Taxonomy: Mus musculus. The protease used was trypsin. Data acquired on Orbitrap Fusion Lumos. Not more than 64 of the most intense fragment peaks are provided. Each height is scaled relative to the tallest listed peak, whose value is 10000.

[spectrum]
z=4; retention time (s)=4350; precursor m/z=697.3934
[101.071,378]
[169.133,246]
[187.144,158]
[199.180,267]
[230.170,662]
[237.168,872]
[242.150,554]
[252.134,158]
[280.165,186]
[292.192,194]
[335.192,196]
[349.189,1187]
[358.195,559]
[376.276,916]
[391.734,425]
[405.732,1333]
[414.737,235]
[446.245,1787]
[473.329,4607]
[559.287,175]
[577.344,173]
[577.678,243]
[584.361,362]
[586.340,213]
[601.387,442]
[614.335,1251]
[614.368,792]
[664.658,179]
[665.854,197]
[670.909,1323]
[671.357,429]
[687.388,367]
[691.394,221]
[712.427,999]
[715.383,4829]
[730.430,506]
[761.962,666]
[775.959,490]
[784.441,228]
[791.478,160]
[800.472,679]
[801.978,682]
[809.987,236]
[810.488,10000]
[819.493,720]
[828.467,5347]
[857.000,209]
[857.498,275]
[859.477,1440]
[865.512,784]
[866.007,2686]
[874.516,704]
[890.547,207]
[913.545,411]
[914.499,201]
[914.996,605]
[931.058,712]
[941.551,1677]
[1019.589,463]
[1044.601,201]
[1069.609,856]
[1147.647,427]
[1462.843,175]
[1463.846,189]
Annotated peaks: Q immonium 101.071, cleaved tag 230.170, y2 2+ 237.168, int LQ 242.150, y1 376.276, b2 446.245, y2 473.329, y3-NH3 584.361, a4 586.340, y3 601.387, b4 614.335, y8 2+ 614.368, y9 2+ 670.909, a5 687.388, y15 3+ 691.394, b5 715.383, y4 730.430, y11-H3PO4 2+ 761.962, a6 800.472, y12-H3PO4 2+ 810.488, b6 828.467, y12 2+ 859.477, y13-H3PO4 2+ 874.516, y13-H2O 2+ 914.499, y13-NH3 2+ 914.996, y14-H3PO4 2+ 931.058, b7 941.551, b17-H3PO4 2+ 1044.601, b8 1069.609
Top hit: [+229.1629]-SEPATLLQPVT[+79.9663]IREIVEQPK[+229.1629]
Reliability: 99%
Elemental formula: C116[13C]8H211N28[15N]2O39P; Error: +1.7 ppm; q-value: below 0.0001; From protein: Myosin-binding protein C, fast-type (Mybpc2, Q5XKE0); Taxon: Mus musculus; Precursor neutral mass: 2785.544 Da